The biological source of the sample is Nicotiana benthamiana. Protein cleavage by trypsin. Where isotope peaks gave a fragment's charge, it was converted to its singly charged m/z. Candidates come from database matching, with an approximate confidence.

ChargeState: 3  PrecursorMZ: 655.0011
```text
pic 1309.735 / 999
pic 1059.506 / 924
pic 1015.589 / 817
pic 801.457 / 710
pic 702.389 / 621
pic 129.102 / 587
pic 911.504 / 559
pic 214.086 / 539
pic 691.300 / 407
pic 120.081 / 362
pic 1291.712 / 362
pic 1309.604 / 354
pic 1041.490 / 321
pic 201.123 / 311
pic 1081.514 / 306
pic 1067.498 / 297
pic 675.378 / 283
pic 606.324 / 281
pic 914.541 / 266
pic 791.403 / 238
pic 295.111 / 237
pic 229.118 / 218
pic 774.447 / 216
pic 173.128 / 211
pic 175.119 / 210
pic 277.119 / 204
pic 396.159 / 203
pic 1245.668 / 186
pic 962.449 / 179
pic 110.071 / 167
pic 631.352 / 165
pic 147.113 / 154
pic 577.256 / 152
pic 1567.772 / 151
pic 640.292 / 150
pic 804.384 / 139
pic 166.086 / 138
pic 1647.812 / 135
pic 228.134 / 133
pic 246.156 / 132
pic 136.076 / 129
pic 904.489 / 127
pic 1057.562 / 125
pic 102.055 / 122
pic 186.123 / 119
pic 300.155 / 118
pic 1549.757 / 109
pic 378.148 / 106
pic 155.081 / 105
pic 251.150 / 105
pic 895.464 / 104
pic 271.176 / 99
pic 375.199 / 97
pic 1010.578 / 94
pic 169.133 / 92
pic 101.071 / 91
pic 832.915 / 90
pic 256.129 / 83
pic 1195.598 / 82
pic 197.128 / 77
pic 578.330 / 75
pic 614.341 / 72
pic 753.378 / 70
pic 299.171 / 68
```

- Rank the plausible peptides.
  IGGAPPPSGGLPGTLNSDEAR (very strong, 99%)

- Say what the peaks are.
  175.12  y1
246.16  y2
375.20  y3
577.26  y5
691.30  y6
804.38  y7
962.45  y9
1059.51  y10
1567.77  y16
832.92  y17++
228.13  b3
299.17  b4
791.40  b10
904.49  b11
1041.49  y10-H2O
1549.76  y16-H2O
271.18  a4
256.13  int PGT
102.06  immonium E

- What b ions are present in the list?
  b3, b4, b10 and b11.